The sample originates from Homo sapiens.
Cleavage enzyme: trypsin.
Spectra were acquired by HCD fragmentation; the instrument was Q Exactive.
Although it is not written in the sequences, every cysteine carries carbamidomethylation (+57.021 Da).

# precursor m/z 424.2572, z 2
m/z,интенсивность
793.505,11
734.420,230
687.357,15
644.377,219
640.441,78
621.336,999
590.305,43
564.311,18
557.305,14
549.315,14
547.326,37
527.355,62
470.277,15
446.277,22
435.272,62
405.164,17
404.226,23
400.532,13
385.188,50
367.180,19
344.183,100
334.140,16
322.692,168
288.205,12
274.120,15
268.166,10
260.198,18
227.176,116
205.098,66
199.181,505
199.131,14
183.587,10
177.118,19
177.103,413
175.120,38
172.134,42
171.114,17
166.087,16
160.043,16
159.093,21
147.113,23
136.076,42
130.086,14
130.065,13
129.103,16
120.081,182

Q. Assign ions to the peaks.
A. y(1) +R 175.12 | y(2) +L 288.21 | y(3) +F 435.27 | y(4) +E 564.31 | y(5) +G 621.34 | y(6) +L 734.42 | b(2) +LL 227.18 | a(2) 199.18 | internal LG 171.11 | internal GEF 334.14 | Imm-F 120.08

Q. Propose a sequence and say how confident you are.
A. LLGEFLR
Confidence: confident